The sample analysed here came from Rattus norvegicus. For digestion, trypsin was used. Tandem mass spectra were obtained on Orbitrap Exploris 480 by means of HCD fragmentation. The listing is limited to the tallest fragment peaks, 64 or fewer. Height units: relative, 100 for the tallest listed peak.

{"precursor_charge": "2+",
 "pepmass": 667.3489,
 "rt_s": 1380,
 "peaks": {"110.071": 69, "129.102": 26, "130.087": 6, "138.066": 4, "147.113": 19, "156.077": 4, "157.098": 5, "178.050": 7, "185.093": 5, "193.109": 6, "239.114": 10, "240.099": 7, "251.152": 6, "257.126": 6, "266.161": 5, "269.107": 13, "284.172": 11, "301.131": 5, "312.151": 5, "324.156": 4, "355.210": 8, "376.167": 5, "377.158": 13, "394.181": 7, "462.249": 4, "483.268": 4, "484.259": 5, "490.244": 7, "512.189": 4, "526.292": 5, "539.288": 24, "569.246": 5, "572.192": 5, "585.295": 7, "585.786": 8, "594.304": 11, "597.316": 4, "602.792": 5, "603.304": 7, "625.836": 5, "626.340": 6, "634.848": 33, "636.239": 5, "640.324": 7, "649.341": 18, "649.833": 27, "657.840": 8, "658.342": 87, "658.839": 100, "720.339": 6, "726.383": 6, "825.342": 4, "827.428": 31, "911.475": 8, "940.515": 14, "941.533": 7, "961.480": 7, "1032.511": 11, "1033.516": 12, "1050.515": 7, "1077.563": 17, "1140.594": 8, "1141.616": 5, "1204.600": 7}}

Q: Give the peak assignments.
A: y1 at 147.113, y2 at 284.172, y3 at 355.210, y4 at 484.259, y6 at 726.383, y7 at 827.428, y8 at 940.515, y9 at 1077.563, y9++ at 539.288, b2 at 257.126, b3 at 394.181, b8++ at 490.244, b9 at 1050.515, b10++ at 594.304, y1-H2O at 129.102, y1-NH3 at 130.087, y2-H2O at 266.161, y8-NH3++ at 462.249, b2-H2O at 239.114, b2-NH3 at 240.099, b3-H2O at 376.167, b3-NH3 at 377.158, b6-NH3 at 720.339, b8-H2O at 961.480, b9-H2O at 1032.511, b10-H2O++ at 585.295, b10-NH3++ at 585.786, p-H2O++ at 658.342, p-NH3++ at 658.839, int HL at 251.152, immonium H at 110.071, b9-H2O isotope at 1033.516

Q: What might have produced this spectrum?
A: QQHLTELEAHK
How sure: confident
Could also be: none in contention

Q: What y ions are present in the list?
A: y1, y2, y3, y4, y6, y7, y8 and y9.